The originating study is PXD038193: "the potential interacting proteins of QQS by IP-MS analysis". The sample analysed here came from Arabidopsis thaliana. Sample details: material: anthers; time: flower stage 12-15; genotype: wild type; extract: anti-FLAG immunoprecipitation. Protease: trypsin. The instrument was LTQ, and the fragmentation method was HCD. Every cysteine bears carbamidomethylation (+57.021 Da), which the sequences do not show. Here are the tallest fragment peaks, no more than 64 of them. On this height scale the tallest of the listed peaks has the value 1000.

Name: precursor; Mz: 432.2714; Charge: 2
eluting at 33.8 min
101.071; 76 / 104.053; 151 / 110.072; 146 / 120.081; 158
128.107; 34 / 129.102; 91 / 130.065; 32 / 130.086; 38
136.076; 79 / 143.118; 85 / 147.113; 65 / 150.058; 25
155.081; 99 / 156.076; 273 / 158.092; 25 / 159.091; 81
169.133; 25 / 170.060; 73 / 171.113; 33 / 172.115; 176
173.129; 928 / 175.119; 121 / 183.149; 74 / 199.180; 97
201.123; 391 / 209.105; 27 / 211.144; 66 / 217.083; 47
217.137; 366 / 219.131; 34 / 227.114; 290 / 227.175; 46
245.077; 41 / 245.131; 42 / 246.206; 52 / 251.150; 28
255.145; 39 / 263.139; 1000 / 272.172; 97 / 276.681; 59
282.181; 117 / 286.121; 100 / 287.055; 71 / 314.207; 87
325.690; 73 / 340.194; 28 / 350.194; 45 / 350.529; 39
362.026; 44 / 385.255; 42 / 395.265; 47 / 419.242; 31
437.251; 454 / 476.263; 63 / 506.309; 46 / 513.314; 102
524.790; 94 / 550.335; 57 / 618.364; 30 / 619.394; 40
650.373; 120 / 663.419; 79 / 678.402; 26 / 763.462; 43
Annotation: 110.072 [imm. H], 156.076 [y1], 173.129 [a2], 201.123 [b2], 209.105 [y2-H2O], 219.131 [y4++], 227.114 [y2], 282.181 [PIA internal], 314.207 [b3], 340.194 [y3], 395.265 [IPIA internal], 419.242 [y4-H2O], 437.251 [y4], 550.335 [y5], 663.419 [y6]
Candidates: {"TVLIPIAH": "near certain"}
Formula: C41H70N10O10
Mass error: +0.7 ppm
Matched intensity: 40%
Bond coverage: 6 of 7
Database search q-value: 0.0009
Protein match: Protein DJ-1 homolog A (DJ1A, Q9FPF0)
Residues: 7-14
Taxon: Arabidopsis thaliana
Measured neutral mass: 862.528 Da
Residues whose order the peaks leave open: T1-V2